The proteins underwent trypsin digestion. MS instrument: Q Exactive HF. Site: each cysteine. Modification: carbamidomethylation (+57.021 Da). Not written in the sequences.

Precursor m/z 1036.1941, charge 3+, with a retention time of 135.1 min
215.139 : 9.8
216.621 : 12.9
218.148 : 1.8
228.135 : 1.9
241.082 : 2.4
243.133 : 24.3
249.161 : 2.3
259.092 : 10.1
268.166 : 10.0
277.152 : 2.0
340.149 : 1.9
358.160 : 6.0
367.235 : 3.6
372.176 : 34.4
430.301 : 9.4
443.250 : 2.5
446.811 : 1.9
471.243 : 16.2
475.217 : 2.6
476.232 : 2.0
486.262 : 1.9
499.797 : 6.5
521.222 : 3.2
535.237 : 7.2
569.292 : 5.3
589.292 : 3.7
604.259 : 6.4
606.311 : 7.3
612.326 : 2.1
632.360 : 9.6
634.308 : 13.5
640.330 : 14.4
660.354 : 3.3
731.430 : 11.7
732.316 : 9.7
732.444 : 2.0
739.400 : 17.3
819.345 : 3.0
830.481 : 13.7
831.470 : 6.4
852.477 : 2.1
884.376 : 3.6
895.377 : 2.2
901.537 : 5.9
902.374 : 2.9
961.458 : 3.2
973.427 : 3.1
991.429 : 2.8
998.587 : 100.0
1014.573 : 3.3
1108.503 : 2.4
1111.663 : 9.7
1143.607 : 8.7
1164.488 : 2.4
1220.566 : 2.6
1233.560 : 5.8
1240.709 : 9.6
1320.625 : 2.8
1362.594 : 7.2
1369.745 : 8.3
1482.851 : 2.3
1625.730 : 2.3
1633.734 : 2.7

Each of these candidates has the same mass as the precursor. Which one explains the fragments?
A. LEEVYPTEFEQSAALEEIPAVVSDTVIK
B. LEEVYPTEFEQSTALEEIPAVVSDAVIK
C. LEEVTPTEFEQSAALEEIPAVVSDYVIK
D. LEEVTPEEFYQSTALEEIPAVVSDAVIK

LEEVYPTEFEQSTALEEIPAVVSDAVIK, option B. In terms of matched b and y ions, the counts are 6 for A, 16 for B, 3 for C and 13 for D.

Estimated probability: 99%
Peak annotations:
215.14 → a2
241.08 → int(EE-H2O)
243.13 → b2
259.09 → int(EE)
268.17 → int(PAV)
340.15 → int(EEV-H2O)
358.16 → int(EEV)
367.24 → int(PAVV)
372.18 → b3
430.30 → y4
443.25 → a4
471.24 → b4
475.22 → int(PTEF)
499.80 → y10^2
521.22 → int(EEVY)
569.29 → int(PAVVSD)
604.26 → int(PTEFE)
606.31 → a5
632.36 → y6
634.31 → b5
731.43 → y7
732.32 → int(PTEFEQ)
901.54 → y9
961.46 → b8
998.59 → y10
1108.50 → b9
1111.66 → y11
1240.71 → y12
1369.75 → y13
1482.85 → y14